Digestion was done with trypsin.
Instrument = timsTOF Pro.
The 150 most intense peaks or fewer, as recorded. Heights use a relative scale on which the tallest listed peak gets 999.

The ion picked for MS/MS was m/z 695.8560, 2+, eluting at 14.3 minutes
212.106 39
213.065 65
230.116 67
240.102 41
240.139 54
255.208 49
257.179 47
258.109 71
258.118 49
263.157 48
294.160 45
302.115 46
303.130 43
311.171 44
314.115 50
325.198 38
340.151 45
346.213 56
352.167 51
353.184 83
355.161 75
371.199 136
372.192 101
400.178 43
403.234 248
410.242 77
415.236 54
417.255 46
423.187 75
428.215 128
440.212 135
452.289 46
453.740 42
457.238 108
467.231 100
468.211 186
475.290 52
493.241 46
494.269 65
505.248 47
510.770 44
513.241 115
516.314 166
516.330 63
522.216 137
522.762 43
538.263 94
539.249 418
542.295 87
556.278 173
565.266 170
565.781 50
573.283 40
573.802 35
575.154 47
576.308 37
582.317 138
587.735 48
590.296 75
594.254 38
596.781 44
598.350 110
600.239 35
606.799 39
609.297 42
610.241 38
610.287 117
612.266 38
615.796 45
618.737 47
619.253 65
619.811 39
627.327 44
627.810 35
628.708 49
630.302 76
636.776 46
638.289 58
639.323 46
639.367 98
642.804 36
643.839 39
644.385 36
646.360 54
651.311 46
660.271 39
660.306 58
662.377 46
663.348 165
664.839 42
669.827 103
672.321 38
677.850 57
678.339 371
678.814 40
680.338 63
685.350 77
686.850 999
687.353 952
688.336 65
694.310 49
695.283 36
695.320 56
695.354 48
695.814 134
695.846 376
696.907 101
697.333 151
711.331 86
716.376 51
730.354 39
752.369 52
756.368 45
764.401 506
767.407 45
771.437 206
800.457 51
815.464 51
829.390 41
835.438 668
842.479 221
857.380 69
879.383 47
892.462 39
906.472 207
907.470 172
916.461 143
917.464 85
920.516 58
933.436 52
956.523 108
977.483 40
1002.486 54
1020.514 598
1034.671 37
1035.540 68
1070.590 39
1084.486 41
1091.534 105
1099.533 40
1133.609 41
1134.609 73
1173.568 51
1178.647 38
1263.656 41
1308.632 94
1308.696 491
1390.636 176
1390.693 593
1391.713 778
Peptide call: QELNAATM(+15.99)LGQAK (high)
Mods: oxidation on M8
Elemental formula: C57H99N17O21S
Calculated mass: 1389.6922 Da
Precursor mass error: +3.8 ppm
Explained intensity: 44%
Bonds covered: 10 of 12
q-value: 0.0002
Fragment assignments:
346.21	y3+
403.23	y4+
516.31	y5+
663.35	y6+
764.40	y7+
835.44	y8+
906.47	y9+
453.74	y9++
1020.51	y10+
510.77	y10++
1133.61	y11+
258.11	b2+
371.20	b3+
556.28	b5+
1173.57	b11+
771.44	y8-CH4SO+
842.48	y9-CH4SO+
956.52	y10-CH4SO+
1002.49	y10-H2O+
240.10	b2-H2O+
353.18	b3-H2O+
467.23	b4-H2O+
468.21	b4-NH3+
538.26	b5-H2O+
539.25	b5-NH3+
609.30	b6-H2O+
610.29	b6-NH3+
711.33	b7-NH3+
857.38	b8-H2O+
230.12	a2+
686.85	p-H2O++
428.22	internal ELNA
687.35	p-H2O++ M+1
907.47	y9+ M+1